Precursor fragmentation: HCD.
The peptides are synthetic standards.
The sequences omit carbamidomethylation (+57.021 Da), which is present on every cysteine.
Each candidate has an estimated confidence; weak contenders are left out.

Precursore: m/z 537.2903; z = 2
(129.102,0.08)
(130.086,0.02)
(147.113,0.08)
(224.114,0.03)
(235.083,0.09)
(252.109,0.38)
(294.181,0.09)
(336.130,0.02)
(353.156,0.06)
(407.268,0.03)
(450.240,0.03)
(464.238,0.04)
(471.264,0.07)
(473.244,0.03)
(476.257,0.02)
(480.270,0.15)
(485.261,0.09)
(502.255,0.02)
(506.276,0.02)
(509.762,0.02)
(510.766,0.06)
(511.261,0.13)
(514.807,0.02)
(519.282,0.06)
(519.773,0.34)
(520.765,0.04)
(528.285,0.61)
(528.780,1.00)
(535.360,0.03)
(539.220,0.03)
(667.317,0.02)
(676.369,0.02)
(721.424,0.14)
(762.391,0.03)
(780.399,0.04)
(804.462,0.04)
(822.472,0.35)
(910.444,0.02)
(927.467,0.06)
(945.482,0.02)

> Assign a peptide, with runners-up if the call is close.
- NHTGEKLFK (prob. 99%)

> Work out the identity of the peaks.
ion	m/z
y1-18	129.102
y1-17	130.086
y1	147.113
a2	224.114
b2-17	235.083
b2	252.109
y2	294.181
b3-17	336.130
b3	353.156
y3	407.268
b8^2+	464.238
y8-18^2+	471.264
y8^2+	480.270
p-18^2+	528.285
p-17^2+	528.780
y4	535.360
b5	539.220
b6	667.317
y6	721.424
b7-18	762.391
b7	780.399
y7-18	804.462
y7	822.472
b8-17	910.444
b8	927.467

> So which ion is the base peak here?
m/z 528.780 is identified as p-17^2+, representing the whole peptide after loss of ammonia.

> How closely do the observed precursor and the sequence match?
Error -0.5 ppm vs. calculated m/z 537.2905.

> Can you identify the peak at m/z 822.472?
mz=822.472; ion=y7; description=the last 7 residues (TGEKLFK), charge 1+